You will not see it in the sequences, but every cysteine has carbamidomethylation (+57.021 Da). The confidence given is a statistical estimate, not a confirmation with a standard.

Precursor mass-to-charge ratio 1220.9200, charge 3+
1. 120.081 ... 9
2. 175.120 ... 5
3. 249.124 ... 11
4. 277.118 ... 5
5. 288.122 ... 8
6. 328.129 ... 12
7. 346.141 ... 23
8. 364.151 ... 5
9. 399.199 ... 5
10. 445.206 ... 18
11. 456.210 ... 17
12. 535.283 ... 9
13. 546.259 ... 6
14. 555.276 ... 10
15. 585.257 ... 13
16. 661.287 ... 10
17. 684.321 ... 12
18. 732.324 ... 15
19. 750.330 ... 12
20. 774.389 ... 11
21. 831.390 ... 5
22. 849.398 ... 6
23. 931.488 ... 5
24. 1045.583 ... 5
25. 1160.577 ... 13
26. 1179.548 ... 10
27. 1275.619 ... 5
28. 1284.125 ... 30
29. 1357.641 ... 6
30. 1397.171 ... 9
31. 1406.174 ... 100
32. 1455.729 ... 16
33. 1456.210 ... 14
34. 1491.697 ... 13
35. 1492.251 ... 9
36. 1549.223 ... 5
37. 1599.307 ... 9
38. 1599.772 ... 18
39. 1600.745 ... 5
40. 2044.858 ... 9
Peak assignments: {"y1 +R": 175.120, "y6": 774.389, "y10": 1160.577, "y11 +D": 1275.619, "y13 +SE": 1491.697, "y22 2+": 1284.125, "y23 2+ +F": 1357.641, "y24 2+ +P": 1406.174, "y25 2+ +V": 1455.729, "b2 +EF": 277.118, "b3 +S": 364.151, "b7": 750.330, "b8 +V": 849.398, "y24-H2O 2+": 1397.171, "b3-H2O": 346.141, "b4-H2O": 445.206, "b5-H2O": 546.259, "b6-H2O": 661.287, "b7-H2O": 732.324, "b8-H2O": 831.390, "a2": 249.124, "TDA internal": 288.122, "imm F": 120.081}
First choice: EFSVTDAVPFPISLIWNHDSEDTEGVHEVFSR at M+1 (90%)
Mods: none
Formula: C165H239N41O54
Calculated mass: 3658.7216 Da
Cleavages seen: 11 of 31
Source protein: Heat shock protein 105 kDa (HSPH1, Q92598)

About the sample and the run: Sample from Homo sapiens. The proteins had been digested by trypsin. Tandem mass spectra were obtained by HCD.